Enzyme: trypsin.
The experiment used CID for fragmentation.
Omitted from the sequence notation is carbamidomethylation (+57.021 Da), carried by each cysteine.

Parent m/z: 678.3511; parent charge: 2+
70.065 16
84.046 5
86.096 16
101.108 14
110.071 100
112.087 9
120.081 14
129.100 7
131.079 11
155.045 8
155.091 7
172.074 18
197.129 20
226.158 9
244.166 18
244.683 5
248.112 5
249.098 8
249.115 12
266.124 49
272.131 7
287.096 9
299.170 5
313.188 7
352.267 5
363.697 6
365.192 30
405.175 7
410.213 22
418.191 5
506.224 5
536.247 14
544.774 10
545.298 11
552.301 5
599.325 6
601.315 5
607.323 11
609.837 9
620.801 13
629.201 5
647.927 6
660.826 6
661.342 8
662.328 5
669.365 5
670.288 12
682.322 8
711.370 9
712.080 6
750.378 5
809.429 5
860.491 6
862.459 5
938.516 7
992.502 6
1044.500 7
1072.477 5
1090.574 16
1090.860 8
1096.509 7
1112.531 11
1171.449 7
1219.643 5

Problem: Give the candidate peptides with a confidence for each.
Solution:
#1 HQVELTQEFPK | 0.99

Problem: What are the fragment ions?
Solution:
70.065: P immonium
86.096: L/I immonium
101.108: K immonium
110.071: H immonium
120.081: F immonium
129.100: y1-H2O
244.166: y2
248.112: b2-H2O
249.098: b2-NH3
266.124: b2
365.192: b3
405.175: int(QEF)
506.224: int(TQEF)
601.315: y10-NH3²⁺
607.323: b5
862.459: y7
1090.574: y9
1112.531: b9

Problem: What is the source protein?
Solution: glycerol kinase (GK2, F6UEE0), residues 39 to 49.

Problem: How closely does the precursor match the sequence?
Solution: Theoretical m/z 678.3513; mass error -0.3 ppm.

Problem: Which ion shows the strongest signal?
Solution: That's H immonium at m/z 110.071, in other words the immonium ion of histidine.